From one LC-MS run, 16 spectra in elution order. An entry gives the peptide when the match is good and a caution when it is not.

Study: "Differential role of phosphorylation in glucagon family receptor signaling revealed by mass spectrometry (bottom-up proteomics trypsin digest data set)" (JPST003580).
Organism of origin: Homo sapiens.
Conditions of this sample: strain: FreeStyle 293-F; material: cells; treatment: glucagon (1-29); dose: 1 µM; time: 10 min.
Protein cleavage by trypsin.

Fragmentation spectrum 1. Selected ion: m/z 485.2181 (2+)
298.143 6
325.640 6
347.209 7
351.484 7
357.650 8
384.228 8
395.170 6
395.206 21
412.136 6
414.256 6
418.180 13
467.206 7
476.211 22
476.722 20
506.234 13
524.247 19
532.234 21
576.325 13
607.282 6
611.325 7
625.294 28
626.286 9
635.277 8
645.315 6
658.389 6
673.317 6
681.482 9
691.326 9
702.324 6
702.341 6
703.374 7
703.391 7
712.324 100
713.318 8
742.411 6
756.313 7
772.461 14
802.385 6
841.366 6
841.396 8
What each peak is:
y3 +E(cam)YR 524.25
y4 +T 625.29
y5 +S 712.32
y6 +E 841.37
y3-H2O 506.23
y4-H2O 607.28
p-H2O²⁺ 476.21
Proposed peptide: QESTE(cam)YR
Confidence: low, 40%
Competing matches: something unlisted, low, 60%

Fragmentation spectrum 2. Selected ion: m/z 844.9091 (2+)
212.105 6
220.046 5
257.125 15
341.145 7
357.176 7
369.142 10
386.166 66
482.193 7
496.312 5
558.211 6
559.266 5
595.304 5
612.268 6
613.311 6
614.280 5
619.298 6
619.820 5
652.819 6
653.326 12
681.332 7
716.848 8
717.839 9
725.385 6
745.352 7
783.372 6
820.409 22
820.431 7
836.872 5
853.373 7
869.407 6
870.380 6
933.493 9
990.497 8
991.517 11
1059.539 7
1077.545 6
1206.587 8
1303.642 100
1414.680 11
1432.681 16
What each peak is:
y7 820.41
y8 +L 933.49
y10 +SG 1077.55
y11 +E 1206.59
y12 +P 1303.64
y13 +E 1432.68
y13²⁺ 716.85
b2 +(cam)-AQ 257.13
b3 +E 386.17
b5 +PE 612.27
b8 +SGL 869.41
y10-H2O 1059.54
y13-H2O 1414.68
b3-NH3 369.14
Proposed peptide: (cam)-AQEPESGLSEETQVK
Confidence: medium, 65%
Competing matches: something unlisted, very low, 35%

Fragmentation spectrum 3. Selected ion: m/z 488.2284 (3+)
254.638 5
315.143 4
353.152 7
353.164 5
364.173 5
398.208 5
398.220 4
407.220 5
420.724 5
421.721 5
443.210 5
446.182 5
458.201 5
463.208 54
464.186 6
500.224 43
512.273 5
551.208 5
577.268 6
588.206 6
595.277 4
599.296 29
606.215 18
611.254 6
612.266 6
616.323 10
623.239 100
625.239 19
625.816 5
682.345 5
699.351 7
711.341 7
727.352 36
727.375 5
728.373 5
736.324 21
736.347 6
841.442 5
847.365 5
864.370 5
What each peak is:
y3 +C(cam)QR 463.21
y4 +C(cam) 623.24
y5 +L 736.32
y6 +Q 864.37
b3 +(cam)-GTH 353.15
b4 +F 500.22
b5 +V 599.30
b6 +Q 727.35
b6²⁺ 364.17
b7²⁺ +L 420.72
y3-NH3 446.18
y4-NH3 606.22
y6-NH3 847.37
Proposed peptide: (cam)-GTHFVQLC(cam)C(cam)QR
Confidence: low, 50%
Competing matches: GTH(cam)FVQLC(cam)C(cam)QR, very low, 15%; something unlisted, very low, 35%
The site of the modification is ambiguous.

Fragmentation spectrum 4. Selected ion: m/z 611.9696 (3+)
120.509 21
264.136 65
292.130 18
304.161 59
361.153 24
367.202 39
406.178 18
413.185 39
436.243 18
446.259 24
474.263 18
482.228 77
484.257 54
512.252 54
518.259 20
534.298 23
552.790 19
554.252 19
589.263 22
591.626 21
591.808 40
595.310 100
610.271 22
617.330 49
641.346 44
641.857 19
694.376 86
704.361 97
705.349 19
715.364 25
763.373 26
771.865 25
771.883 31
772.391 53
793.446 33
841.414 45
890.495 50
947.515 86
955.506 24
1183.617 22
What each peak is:
y2 +ER 304.16
y4 +VD 518.26
y5 +V 617.33
y6 +S 704.36
y7 +H 841.41
y9²⁺ +II 534.30
y10²⁺ +D 591.81
y11²⁺ +V 641.35
y13²⁺ +NM(ox) 771.88
b2 +(cam)-AY 292.13
b3 +N 406.18
y13-NH3²⁺ 763.37
a2 264.14
int(NM(ox)V) 361.15
y13²⁺ 13C 772.39
Proposed peptide: (cam)-AYNM(ox)VDIIHSVVDER
Confidence: medium, 65%
Competing matches: something unlisted, very low, 35%

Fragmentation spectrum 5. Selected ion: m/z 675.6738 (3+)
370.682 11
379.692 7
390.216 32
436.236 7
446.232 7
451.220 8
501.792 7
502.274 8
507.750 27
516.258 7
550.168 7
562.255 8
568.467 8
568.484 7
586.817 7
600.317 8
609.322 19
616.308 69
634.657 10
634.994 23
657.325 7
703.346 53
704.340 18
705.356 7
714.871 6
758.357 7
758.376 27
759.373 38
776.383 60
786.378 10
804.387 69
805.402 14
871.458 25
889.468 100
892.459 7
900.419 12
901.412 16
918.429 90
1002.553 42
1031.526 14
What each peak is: no ion series assigned
Proposed peptide: none found

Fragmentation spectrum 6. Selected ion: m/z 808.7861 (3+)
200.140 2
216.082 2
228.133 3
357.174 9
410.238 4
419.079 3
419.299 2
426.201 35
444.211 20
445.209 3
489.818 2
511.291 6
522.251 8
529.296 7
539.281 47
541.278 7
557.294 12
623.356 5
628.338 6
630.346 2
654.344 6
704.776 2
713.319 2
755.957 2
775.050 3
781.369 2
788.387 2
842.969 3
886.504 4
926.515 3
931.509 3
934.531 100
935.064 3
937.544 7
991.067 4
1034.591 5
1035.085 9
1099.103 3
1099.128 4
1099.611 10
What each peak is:
y6 628.34
y9 +PVL 937.54
y17²⁺ 934.53
y18²⁺ +L 991.07
y19²⁺ +S 1034.59
y20²⁺ +E 1099.10
b2 +(cam)-GL 228.13
b3 +E 357.17
b4 +S 444.21
b5 +L 557.29
b6 +P 654.34
b11²⁺ 623.36
b4-H2O 426.20
b5-H2O 539.28
b10-H2O 1099.61
a2 200.14
a5 529.30
y19²⁺ 13C 1035.09
Proposed peptide: (cam)-GLESLPPLRPQQNPVLPVAGER
Confidence: low, 40%
Competing matches: something unlisted, low, 60%

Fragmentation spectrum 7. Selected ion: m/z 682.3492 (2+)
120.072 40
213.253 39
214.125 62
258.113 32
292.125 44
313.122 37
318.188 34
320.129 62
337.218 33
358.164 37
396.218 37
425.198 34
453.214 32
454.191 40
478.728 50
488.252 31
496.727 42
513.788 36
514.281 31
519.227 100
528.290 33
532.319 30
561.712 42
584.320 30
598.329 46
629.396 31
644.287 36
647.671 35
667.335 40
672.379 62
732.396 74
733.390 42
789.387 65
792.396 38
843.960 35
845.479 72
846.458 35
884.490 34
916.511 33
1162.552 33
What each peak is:
y7 732.40
y8 +I 845.48
y9 +A 916.51
b2 +(cam)-DF 320.13
b4 +QA 519.23
y10-H2O²⁺ 513.79
y10-NH3²⁺ 514.28
Proposed peptide: (cam)-DFQAISDVIGNK
Confidence: very low, 30%
Competing matches: something unlisted, medium, 70%

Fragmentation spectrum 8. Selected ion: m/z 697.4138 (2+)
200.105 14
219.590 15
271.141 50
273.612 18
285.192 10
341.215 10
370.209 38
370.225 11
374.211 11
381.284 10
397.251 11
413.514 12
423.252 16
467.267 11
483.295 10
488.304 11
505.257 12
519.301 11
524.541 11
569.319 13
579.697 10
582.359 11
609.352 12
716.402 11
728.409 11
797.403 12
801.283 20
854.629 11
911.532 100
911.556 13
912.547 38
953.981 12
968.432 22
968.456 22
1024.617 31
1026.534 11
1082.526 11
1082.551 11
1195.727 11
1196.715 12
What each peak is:
y3 +AQR 374.21
y8 911.53
y9 +L 1024.62
b2 +(cam)-AA 200.11
b3 +A 271.14
b4 +V 370.21
b5 +L 483.30
Proposed peptide: (cam)-AAAVLPVLDLAQR
Confidence: low, 40%
Competing matches: something unlisted, low, 60%

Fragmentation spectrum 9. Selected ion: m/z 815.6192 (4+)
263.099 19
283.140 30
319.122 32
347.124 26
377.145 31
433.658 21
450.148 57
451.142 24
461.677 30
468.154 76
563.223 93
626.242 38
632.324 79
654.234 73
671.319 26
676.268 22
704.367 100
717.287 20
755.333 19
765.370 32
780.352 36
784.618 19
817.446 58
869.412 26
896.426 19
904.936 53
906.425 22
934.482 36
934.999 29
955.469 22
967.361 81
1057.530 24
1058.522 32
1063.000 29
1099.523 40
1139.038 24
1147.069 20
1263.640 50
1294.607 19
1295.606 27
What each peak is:
y5 704.37
y6 +L 817.45
y9 +PWY 1263.64
y9²⁺ 632.32
y13²⁺ 869.41
y14²⁺ +A 904.94
y15²⁺ +T 955.47
y17²⁺ +NT 1063.00
b3 +(cam)-YSC(cam) 468.15
b4 +W 654.23
b7 +PDT 967.36
y14-NH3²⁺ 896.43
y22-H2O²⁺ 1294.61
b3-H2O 450.15
a4 626.24
int(PAN) 283.14
Proposed peptide: (cam)-YSC(cam)WPDTPANTTANISC(cam)PWYLPWHHK
Confidence: low, 40%
Competing matches: something unlisted, low, 60%

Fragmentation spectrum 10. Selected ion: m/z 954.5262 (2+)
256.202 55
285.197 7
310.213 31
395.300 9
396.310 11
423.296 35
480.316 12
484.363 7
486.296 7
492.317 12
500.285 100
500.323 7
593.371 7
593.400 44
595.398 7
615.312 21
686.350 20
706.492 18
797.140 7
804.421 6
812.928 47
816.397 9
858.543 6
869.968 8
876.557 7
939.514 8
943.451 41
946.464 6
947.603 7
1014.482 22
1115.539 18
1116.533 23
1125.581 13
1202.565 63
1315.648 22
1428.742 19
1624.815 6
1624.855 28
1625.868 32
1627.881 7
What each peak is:
y4 500.29
y5 +D 615.31
y6 +A 686.35
y8 +QE 943.45
y9 +A 1014.48
y10 +T 1115.54
y11 +S 1202.57
y12 +L 1315.65
y13 +L 1428.74
y15 +PV 1624.86
y15²⁺ 812.93
b4 480.32
b5 +L 593.40
b6 +L 706.49
y15-NH3²⁺ 804.42
b8-H2O 876.56
b9-H2O 947.60
a2 256.20
int(LPV) 310.21
int(LPVL) 423.30
y10 13C 1116.53
y15 13C 1625.87
Proposed peptide: (cam)-LLPVLLSTAQEADPEVR
Confidence: medium, 70%
Competing matches: something unlisted, very low, 30%

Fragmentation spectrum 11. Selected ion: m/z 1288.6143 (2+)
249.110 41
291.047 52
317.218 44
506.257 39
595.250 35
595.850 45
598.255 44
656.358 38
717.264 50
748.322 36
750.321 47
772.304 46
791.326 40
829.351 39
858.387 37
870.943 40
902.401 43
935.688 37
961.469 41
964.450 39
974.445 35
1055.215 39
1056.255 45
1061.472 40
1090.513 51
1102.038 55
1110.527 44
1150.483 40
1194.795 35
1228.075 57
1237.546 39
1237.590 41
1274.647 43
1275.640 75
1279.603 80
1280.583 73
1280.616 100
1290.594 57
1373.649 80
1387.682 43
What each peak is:
y3 +GLK 317.22
y8 961.47
y9 +E 1090.51
y11 +AI 1274.65
b7 902.40
b12 1373.65
b6-NH3 772.30
p-H2O²⁺ 1279.60
Proposed peptide: (cam)-WNTDNTLGTEIAIEDQIC(cam)QGLK
Confidence: very low, 35%
Competing matches: something unlisted, medium, 65%

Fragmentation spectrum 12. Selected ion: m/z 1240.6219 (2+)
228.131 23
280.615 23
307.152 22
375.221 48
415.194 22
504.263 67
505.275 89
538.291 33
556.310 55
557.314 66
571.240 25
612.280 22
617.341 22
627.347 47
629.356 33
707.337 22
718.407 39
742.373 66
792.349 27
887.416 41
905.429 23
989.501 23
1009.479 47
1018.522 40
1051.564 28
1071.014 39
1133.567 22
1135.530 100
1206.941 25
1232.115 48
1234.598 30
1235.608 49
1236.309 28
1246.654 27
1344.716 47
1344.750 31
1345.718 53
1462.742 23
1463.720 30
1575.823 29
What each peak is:
y3 +DLK 375.22
y4 +E 504.26
y5 +L 617.34
y6 +T 718.41
y9 +QC(cam)E 1135.53
y10 +V 1234.60
b3 +AGV 228.13
b6 +LSQ 556.31
b7 +A 627.35
b8 +D 742.37
b9 +Y 905.43
b10 +L 1018.52
b13 +NLV 1344.72
b6-H2O 538.29
b9-H2O 887.42
b6 13C 557.31
y10 13C 1235.61
b13 13C 1345.72
Proposed peptide: AGVLSQADYLNLVQC(cam)ETLEDLK picked at isotope +1
Confidence: medium, 70%
Competing matches: AGVLSQADYLN(deam)LVQC(cam)ETLEDLK, very low, 20%
Deamidation and a 13C precursor both add about 1 Da.

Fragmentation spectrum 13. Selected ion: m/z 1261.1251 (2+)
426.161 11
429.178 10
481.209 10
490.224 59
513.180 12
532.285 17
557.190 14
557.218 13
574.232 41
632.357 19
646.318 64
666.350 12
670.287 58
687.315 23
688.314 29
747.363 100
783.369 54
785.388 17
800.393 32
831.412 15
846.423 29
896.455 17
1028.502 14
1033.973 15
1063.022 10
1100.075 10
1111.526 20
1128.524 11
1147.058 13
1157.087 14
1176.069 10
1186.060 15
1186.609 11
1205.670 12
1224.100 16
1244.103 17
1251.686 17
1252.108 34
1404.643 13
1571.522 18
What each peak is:
y4 490.22
y6 +GV 646.32
y7 +T 747.36
y8 +V 846.42
b5 574.23
b6 +I 687.32
b7 +L 800.39
b9 +LD 1028.50
b12 +DNF 1404.64
b4-NH3 426.16
b6-NH3 670.29
b7-NH3 783.37
b8-NH3 896.46
p-H2O²⁺ 1252.11
Proposed peptide: (cam)-QAADMILLDDNFASIVTGVEEGR
Confidence: very low, 35%
Competing matches: something unlisted, medium, 65%

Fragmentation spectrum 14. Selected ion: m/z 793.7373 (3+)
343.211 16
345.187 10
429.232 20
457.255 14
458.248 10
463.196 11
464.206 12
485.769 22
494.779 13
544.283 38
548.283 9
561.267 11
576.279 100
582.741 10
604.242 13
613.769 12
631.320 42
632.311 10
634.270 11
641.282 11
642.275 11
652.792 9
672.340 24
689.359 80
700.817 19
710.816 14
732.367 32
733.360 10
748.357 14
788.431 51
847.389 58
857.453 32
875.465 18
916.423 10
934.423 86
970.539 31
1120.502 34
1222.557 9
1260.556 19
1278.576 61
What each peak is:
y3 +PAR 343.21
y5 +GG 457.26
y6 +S 544.28
y7 +S 631.32
y8 +T 732.37
y9 +D 847.39
y10 +S 934.42
y11 +W 1120.50
y13 +GT 1278.58
b4 463.20
b5 +L 576.28
b6 +L 689.36
b7 +V 788.43
b8 +S 875.47
y10-H2O 916.42
y13-H2O 1260.56
b6-NH3 672.34
b8-H2O 857.45
b9-H2O 970.54
a5 548.28
Proposed peptide: (cam)-FSGNLLVSLLGTWSDTSSGGPAR
Confidence: medium, 65%
Competing matches: something unlisted, very low, 35%

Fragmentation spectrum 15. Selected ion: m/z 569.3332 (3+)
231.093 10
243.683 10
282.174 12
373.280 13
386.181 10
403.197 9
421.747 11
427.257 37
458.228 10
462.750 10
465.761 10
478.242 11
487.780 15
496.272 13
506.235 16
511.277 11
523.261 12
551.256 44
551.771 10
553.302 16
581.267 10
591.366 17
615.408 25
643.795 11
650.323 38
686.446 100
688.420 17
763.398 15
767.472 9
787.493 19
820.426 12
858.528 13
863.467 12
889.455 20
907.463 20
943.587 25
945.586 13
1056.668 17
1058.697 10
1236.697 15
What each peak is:
y3 +LLK 373.28
y4²⁺ +I 243.68
y5 +E 615.41
y6 +A 686.45
y9 +GSL 943.59
y10 +I 1056.67
y15²⁺ 767.47
b5 551.26
b6 +V 650.32
b7 +I 763.40
b8 +G 820.43
b9 +S 907.46
b9-H2O 889.46
a5 523.26
int(LAEI) 427.26
Proposed peptide: (cam)-DGALHVIGSLAEILLK
Confidence: low, 45%
Competing matches: DGALH(cam)VIGSLAEILLK, very low, 20%; something unlisted, very low, 35%
The site of the modification is ambiguous.

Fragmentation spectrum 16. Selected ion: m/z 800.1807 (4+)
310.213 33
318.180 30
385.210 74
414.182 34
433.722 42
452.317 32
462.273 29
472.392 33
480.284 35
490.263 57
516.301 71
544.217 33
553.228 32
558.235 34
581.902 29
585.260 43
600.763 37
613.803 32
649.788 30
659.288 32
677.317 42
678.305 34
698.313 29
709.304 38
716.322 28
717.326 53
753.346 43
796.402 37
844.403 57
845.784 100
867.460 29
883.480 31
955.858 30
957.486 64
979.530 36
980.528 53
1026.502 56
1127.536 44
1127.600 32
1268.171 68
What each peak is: no ion series assigned
Proposed peptide: unknown